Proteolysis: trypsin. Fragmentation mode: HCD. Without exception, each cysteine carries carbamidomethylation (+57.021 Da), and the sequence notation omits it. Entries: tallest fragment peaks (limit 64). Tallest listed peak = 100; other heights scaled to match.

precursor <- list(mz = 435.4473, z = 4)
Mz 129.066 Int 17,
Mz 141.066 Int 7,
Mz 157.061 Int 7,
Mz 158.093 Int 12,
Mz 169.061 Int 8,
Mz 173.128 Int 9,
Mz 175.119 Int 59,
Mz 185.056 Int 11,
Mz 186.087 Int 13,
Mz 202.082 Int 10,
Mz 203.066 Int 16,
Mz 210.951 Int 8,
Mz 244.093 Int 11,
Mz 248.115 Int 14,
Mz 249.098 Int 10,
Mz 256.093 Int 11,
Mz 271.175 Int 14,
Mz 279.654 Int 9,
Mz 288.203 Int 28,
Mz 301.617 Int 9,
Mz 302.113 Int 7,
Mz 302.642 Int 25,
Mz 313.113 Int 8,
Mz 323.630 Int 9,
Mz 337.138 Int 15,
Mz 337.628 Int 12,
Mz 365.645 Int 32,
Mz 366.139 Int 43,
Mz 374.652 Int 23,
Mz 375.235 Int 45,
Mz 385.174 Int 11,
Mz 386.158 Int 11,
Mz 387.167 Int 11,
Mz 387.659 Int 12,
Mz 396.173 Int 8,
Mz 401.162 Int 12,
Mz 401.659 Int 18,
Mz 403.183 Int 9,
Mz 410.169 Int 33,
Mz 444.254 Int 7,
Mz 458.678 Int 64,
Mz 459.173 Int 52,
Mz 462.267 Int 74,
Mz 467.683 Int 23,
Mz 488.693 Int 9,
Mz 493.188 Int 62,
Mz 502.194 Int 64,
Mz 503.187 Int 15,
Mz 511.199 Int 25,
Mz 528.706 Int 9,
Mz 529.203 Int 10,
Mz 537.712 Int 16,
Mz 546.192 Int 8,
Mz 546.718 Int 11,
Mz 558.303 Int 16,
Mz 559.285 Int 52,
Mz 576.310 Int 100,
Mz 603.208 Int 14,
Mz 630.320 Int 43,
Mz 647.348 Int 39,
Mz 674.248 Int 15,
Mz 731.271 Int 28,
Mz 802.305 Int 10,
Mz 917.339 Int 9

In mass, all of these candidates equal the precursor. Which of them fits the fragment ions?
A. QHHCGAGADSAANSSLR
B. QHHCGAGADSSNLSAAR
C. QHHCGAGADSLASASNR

A, peptide QHHCGAGADSAANSSLR. b and y ions matched to peaks: 12 for A, 6 for B and 6 for C.

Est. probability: 0.99
Annotated peaks:
y5 576.310
y4 462.267
b10-H2O++ 502.194
b9-H2O++ 458.678
y1 175.119
y5-NH3 559.285
b9-NH3++ 459.173
y3 375.235
b7-NH3++ 366.139
y6-NH3 630.320
y6 647.348
b8++ 410.169
b7-H2O++ 365.645
b7-NH3 731.271
y2 288.203
b10++ 511.199
b7++ 374.652
b9++ 467.683
b8-NH3++ 401.659
internal GA 129.066
b11-H2O++ 537.712
y5-H2O 558.303
internal DS 203.066
b6-NH3 674.248
b6-H2O++ 337.138
b2-H2O 248.115
b5-NH3 603.208
y2-NH3 271.175
internal AN 186.087
b8-H2O++ 401.162
y1-NH3 158.093
b6-NH3++ 337.628
internal GAD 244.093
b3-H2O 385.174
internal DS-H2O 185.056
b11++ 546.718
b3-NH3 386.158
b8-NH3 802.305
b2-NH3 249.098
internal NS 202.082
b9-NH3 917.339
b5-H2O++ 301.617
y5-H2O++ 279.654
b3 403.183
b4-NH3 546.192
y4-H2O 444.254